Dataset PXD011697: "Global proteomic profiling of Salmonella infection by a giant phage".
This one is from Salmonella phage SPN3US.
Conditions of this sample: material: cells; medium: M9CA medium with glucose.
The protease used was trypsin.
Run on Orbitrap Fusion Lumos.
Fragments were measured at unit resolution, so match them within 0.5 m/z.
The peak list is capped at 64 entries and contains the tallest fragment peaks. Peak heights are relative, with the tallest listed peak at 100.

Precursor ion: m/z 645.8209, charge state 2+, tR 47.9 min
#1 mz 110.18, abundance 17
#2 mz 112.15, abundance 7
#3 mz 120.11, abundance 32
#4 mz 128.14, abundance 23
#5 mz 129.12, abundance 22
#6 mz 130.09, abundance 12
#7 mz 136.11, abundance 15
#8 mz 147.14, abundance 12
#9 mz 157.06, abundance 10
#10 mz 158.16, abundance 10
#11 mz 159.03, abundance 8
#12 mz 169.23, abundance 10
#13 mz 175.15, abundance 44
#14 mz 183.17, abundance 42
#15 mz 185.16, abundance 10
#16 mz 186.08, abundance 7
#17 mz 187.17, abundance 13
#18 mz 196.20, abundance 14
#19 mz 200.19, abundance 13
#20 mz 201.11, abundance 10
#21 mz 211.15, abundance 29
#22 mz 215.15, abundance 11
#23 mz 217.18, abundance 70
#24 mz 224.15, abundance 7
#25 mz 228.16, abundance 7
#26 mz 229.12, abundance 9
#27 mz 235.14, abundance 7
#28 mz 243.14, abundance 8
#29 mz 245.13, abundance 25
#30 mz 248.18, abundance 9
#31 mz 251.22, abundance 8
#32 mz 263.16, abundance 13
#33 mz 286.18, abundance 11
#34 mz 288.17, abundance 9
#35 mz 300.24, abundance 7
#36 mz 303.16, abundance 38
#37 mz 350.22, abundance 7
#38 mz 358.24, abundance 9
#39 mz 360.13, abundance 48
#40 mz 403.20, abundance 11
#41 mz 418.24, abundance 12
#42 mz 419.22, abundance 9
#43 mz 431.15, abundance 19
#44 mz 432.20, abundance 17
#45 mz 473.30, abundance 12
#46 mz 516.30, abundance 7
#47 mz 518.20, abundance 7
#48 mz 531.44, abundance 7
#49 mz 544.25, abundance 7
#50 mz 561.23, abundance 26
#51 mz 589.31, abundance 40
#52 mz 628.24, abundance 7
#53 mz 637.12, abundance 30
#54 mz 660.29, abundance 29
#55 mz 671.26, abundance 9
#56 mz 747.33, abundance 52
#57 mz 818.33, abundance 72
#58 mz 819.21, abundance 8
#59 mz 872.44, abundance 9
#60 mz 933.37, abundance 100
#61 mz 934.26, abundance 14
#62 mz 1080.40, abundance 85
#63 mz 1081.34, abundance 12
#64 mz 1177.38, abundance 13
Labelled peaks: y1+ +R (175.15), y2+ +Q (303.16), y3+ +E (432.20), y4+ +E (561.23), y5+ +V (660.29), y6+ +S (747.33), y7+ +A (818.33), y8+ +D (933.37), y9+ +F (1080.40), y10+ +P (1177.38), y10++ (589.31), b2+ +LP (211.15), b3+ +F (358.24), b4+ +D (473.30), y1-H2O+ (157.06), y2-NH3+ (286.18), a2+ (183.17), a5+ (516.30), p-H2O++ (637.12), imm(F) (120.11), y7+ M+1 (819.21), y8+ M+1 (934.26), y9+ M+1 (1081.34)
Peptide matches:
1. LPFDASVEEQR [confident]
PTMs: none
Calculated monoisotopic mass: 1289.6252 Da
Precursor error: +1.6 ppm
Cleavages seen: 10 of 10
Neutral mass: 1289.627 Da